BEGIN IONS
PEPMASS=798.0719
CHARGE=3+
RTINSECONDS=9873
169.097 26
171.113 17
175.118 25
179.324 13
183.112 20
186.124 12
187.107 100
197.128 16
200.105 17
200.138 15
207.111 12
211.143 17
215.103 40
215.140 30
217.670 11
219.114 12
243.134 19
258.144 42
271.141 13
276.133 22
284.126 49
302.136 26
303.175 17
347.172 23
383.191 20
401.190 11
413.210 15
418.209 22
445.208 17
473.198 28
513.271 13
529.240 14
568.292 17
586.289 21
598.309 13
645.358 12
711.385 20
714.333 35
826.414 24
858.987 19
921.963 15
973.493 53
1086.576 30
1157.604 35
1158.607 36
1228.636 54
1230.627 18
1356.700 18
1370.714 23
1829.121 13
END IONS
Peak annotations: 175.118 -> y1 +R; 303.175 -> y3 +GA; 598.309 -> y6 +SAH; 711.385 -> y7 +I; 826.414 -> y8 +D; 973.493 -> y9 +F; 1086.576 -> y10 +L; 1157.604 -> y11 +A; 1228.636 -> y12 +A; 1356.700 -> y13 +Q; 215.103 -> b2 +DV; 302.136 -> b3 +S; 284.126 -> b3-H2O; 383.191 -> b4-H2O; 187.107 -> a2; 171.113 -> int VA; 200.105 -> int QA; 219.114 -> int AF; 258.144 -> int SVA; 271.141 -> int QAA; 276.133 -> int FQ; 347.172 -> int AFQ; 418.209 -> int AFQA; 1158.607 -> y11 isotope
Peptide: DVSVAFQAAFQAALFDISAHGAR - 99%
Mods: none | Calculated mass: 2391.1971 Da | Precursor mass error: -1.4 ppm | Cleavages seen: 12 of 22 | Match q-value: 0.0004 | From protein: Superfamily S-adenosyl-L-methionine-dependent methyltransferase (Rmet_2828, Q1LJH5) | Protein positions: 258-280 | Residues the ladder does not order: D1-V2, V4-F10, S18-H20, G21-A22

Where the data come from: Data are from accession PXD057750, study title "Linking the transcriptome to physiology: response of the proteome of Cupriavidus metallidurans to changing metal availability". The sample was obtained from Cupriavidus metallidurans CH34. Conditions of this sample: medium: Tris-buffered mineral salt medium with sodium gluconate. The enzyme used for digestion was trypsin. Instrument = Orbitrap Exploris 480; fragmentation = HCD.